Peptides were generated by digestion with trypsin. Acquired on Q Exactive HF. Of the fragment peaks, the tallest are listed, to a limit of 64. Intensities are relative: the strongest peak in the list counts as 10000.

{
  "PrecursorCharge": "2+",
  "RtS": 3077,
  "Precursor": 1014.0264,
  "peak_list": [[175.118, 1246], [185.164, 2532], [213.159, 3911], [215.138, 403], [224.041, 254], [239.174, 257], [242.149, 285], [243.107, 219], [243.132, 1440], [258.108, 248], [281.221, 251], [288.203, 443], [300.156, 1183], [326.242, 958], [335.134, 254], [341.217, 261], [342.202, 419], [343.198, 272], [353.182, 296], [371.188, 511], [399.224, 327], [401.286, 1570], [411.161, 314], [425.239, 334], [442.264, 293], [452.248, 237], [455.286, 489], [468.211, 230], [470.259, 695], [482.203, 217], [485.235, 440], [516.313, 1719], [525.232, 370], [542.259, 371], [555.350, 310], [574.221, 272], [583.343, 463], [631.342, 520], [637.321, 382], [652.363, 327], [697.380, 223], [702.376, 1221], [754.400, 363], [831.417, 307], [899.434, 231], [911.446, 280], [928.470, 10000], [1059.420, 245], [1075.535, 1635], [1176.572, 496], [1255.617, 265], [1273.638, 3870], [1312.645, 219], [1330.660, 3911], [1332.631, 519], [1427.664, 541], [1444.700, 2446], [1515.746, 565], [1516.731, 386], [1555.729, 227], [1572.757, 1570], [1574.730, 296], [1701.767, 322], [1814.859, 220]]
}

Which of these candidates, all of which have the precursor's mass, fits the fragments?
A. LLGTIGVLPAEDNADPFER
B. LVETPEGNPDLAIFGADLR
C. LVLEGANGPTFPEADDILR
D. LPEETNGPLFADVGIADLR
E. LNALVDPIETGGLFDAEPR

Best fit: C

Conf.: very high, 99%
Marked peaks: y8 = 928.470, b2 = 213.159, y12 = 1330.660, y11 = 1273.638, a2 = 185.164, y13 = 1444.700, y4 = 516.313, y9 = 1075.535, y3 = 401.286, y15 = 1572.757, internal-LE = 243.132, y1 = 175.118, y6 = 702.376, internal-LEG = 300.156, b3 = 326.242, y14 = 1515.746, y13-NH3 = 1427.664, y5 = 631.342, b4 = 455.286, b6 = 583.343, y2 = 288.203, internal-VLE = 342.202, internal-LE-CO = 215.138, y11++ = 637.321, b8 = 754.400, internal-VLEG = 399.224, a6 = 555.350, y7 = 831.417, y8-NH3 = 911.446, y11-H2O = 1255.617, internal-EGA = 258.108, y17-NH3++ = 899.434, y15-NH3 = 1555.729, b7 = 697.380, y12-H2O = 1312.645, internal-GAN = 243.107